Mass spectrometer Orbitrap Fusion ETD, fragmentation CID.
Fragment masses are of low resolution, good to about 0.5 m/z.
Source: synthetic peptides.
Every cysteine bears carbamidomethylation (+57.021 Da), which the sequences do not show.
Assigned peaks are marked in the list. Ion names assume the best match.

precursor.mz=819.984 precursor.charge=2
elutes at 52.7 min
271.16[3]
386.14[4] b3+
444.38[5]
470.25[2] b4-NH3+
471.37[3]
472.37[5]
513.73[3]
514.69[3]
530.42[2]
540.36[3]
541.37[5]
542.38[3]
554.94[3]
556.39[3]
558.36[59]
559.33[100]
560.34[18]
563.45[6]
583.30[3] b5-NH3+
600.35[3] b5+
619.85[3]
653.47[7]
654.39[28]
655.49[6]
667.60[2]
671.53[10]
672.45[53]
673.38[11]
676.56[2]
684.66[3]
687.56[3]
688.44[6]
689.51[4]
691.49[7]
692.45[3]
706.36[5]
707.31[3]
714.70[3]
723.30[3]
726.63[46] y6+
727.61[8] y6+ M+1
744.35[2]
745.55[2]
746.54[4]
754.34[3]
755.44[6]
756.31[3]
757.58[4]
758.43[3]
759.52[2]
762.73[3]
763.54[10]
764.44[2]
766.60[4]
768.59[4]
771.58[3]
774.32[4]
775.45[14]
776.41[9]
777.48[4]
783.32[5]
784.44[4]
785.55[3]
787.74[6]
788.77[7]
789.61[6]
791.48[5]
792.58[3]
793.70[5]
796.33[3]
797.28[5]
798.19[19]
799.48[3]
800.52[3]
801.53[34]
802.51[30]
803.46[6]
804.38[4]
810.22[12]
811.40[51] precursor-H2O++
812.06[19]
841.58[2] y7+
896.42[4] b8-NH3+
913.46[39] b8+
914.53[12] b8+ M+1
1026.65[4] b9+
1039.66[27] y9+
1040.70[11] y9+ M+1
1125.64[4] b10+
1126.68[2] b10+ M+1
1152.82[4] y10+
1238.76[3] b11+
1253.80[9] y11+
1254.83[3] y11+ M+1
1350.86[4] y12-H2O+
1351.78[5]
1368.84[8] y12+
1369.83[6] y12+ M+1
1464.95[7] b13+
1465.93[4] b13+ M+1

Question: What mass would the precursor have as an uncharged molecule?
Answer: It is 1637.953 Da, since (m/z − 1.00728) × 2 gives that value.

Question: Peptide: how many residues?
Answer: The peptide is 14 residues long.

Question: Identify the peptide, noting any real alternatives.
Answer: NRDTLPTDIVLLLR
Confidence in the match: almost certain, 99%

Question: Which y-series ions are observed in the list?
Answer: y6, y7, y9, y10, y11 and y12.